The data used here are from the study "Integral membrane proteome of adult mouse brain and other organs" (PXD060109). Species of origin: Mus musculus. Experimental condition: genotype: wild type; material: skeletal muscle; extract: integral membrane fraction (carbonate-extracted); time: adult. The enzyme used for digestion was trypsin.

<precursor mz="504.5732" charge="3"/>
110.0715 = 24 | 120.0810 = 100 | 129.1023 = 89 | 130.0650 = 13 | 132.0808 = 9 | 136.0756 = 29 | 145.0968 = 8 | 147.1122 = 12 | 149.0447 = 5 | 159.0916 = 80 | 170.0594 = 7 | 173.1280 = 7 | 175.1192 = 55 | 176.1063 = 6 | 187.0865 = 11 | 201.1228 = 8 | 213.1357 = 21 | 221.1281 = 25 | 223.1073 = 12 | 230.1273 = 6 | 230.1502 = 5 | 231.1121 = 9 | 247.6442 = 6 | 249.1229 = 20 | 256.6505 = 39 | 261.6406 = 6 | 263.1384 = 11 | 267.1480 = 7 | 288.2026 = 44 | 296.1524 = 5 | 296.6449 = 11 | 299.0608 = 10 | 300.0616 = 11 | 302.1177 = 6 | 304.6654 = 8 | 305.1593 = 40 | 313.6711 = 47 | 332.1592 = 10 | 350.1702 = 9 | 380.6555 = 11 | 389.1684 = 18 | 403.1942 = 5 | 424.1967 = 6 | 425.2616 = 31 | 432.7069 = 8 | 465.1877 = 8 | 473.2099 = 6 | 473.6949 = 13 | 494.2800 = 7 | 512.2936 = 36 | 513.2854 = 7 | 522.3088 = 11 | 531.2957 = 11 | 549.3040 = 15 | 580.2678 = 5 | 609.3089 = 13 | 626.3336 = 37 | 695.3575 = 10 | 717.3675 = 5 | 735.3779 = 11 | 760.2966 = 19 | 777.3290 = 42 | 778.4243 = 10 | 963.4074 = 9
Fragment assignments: y1 +R at 175.1192; y2 +L at 288.2026; y3 +H at 425.2616; y3^2 at 213.1357; y4 +S at 512.2936; y4^2 at 256.6505; y5 +N at 626.3336; y5^2 at 313.6711; y6 +C(+47.98) at 777.3290; y6^2 at 389.1684; y7 +W at 963.4074; b2 +KT at 230.1502; b5 +FTA at 549.3040; b6 +W at 735.3779; y4-H2O at 494.2800; y4-H2O^2 at 247.6442; y5-NH3 at 609.3089; y5-H2O^2 at 304.6654; y5-NH3^2 at 305.1593; y6-NH3 at 760.2966; y6-NH3^2 at 380.6555; y7-NH3^2 at 473.6949; b5-H2O at 531.2957; b6-H2O at 717.3675; internal TF-CO at 221.1281; internal TF-H2O at 231.1121; internal TF at 249.1229; internal TFT-H2O at 332.1592; internal TFT at 350.1702; imm. H at 110.0715; imm. F at 120.0810; imm. W at 159.0916
Rank 1: KTFTAWC(+47.98)NSHLR (prob. 0.90)
Modifications: trioxidation on C7
Precursor mass error: -0.6 ppm
Bond coverage: 8 of 11
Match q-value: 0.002
Measured neutral mass: 1510.698 Da